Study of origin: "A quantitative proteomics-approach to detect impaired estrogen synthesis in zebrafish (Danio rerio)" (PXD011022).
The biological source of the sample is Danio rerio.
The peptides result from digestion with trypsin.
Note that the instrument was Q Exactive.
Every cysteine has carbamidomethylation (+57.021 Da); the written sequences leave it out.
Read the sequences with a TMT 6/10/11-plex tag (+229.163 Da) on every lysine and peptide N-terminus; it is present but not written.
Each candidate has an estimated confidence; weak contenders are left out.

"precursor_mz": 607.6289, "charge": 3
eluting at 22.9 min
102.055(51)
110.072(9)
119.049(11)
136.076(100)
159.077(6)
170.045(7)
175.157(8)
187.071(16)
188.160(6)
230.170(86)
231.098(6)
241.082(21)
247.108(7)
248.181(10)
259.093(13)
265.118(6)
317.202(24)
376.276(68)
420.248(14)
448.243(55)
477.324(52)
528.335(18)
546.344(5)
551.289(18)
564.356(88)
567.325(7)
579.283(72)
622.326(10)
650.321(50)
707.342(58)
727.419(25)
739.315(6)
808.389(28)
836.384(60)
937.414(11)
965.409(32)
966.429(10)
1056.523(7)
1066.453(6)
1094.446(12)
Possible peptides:
  SMMAGEEEYSTK	very strong
PTMs: only the fixed ones | Elemental formula: C71[13C]8H127N15[15N]2O27S2 | Theoretical neutral mass: 1819.8738 Da | Precursor mass error: -4.9 ppm | Share of listed intensity explained: 84% | Bonds covered: 10 of 11 | Taxon: Danio rerio | Observed mass: 1819.865 Da | Residues the ladder does not order: none
Fragment assignments: [(102.055, "immonium E"), (136.076, "immonium Y"), (159.077, "internal-GE-CO"), (187.071, "internal-GE"), (230.170, "intact tag"), (231.098, "internal-EE-CO"), (241.082, "internal-EE-H2O"), (259.093, "internal-EE"), (317.202, "b1+"), (376.276, "y1+"), (420.248, "a2+"), (448.243, "b2+"), (477.324, "y2+"), (546.344, "y3-H2O+"), (551.289, "a3+"), (564.356, "y3+"), (579.283, "b3+"), (622.326, "a4+"), (650.321, "b4+"), (707.342, "b5+"), (727.419, "y4+"), (808.389, "a6+"), (836.384, "b6+")]